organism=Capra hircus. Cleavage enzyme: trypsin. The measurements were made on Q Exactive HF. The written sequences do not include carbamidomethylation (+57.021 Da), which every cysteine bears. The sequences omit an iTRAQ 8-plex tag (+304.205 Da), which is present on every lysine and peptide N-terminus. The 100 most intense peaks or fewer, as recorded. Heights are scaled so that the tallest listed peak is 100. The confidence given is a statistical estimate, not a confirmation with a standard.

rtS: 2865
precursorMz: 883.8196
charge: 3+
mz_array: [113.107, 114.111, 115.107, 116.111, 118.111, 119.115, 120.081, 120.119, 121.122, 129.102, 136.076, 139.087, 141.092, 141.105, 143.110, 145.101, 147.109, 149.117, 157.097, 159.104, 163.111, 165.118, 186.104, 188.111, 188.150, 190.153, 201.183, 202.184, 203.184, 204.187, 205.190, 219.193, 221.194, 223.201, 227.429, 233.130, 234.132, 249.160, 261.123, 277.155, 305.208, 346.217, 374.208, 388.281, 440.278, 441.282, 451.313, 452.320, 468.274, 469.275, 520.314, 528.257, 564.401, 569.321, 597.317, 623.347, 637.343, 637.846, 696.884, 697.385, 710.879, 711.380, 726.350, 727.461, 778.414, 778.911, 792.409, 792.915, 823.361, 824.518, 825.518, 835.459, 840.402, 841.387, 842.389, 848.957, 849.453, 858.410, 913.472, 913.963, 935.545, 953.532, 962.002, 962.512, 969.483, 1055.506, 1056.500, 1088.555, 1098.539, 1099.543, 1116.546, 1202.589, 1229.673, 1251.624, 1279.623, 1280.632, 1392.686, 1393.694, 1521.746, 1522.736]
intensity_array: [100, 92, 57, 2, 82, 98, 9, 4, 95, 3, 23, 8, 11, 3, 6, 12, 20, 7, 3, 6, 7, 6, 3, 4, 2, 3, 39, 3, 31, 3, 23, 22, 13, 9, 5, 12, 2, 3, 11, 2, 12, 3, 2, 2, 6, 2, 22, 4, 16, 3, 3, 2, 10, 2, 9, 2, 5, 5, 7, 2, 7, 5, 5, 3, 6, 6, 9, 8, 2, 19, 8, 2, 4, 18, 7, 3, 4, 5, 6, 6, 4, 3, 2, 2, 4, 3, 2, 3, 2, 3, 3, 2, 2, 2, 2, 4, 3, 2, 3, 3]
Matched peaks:
y1 +K	451.31
y2 +L	564.40
y3 +Y	727.46
y4 +P	824.52
b1 +Y	468.27
b2 +E	597.32
b3 +E	726.35
b4 +D	841.39
b5^2+ +K	637.34
b6^2+ +F	710.88
b7^2+ +Y	792.41
b8^2+ +L	848.96
b9^2+ +E	913.47
b10^2+ +P	962.00
y5-H2O	935.55
y10-H2O^2+	953.53
b4-H2O	823.36
a1	440.28
a2	569.32
PYL internal	374.21
Imm-Y	136.08
reporter ion	113.11
reporter ion	114.11
reporter ion	115.11
reporter ion	116.11
reporter ion	118.11
reporter ion	119.12
reporter ion	120.12
reporter ion	121.12
a1 13C	441.28
y1 13C	452.32
b1 13C	469.28
b5^2+ 13C	637.85
b6^2+ 13C	711.38
b7^2+ 13C	792.92
y4 13C	825.52
b4 13C	842.39
b8^2+ 13C	849.45
b10^2+ 13C	962.51
Interpretation: YEEDKFYLEPYLK
Conf.: 99%
Other candidates: none in contention
Molecular formula: C105[13C]21H189N24[15N]3O34
Monoisotopic mass: 2648.4506 Da
Precursor error: -5.1 ppm
Matched intensity: 66%
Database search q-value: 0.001
Source protein: Cytochrome b-c1 complex subunit 7 (LOC102183616, A0A452EHX9)
Organism: Capra hircus
Measured neutral mass: 2648.437 Da
Stretches of unproven order: none